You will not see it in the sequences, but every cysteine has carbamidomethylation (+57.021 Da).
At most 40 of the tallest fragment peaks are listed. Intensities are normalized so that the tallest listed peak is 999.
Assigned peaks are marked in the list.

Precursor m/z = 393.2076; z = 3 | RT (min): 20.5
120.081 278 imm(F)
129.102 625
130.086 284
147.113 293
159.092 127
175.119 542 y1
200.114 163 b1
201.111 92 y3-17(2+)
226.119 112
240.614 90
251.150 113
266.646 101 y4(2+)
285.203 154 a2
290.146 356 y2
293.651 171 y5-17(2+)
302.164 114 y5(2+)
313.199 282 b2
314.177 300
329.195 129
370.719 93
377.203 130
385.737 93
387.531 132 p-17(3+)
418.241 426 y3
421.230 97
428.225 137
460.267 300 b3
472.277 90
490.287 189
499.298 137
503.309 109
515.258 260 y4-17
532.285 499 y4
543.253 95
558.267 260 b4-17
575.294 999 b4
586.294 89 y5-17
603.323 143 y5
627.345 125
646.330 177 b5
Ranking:
  [Carbamyl]-RLFDANKDR | high
Modifications: carbamylation on the N-terminus; Molecular formula: C49H80N18O16; Theoretical neutral mass: 1176.6000 Da; Mass error: +0.8 ppm; Matched intensity: 62%; Bond coverage: 8 of 8; Source protein: Glucose-6-phosphate isomerase (GPI, P06744); Order not shown by the fragments: none

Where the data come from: Sample species: Homo sapiens. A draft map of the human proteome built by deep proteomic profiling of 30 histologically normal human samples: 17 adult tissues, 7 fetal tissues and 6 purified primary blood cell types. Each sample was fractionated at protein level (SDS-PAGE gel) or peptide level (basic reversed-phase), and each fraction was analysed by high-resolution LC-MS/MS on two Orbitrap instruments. Recorded for this sample: clinical group: histologically normal; time: adult; material: natural killer cells; extract: basic reversed-phase peptide fractionation; method: basic reversed-phase fractionation, LTQ Orbitrap Elite; fraction: 27. Cleaved with trypsin. Spectra were acquired by HCD fragmentation.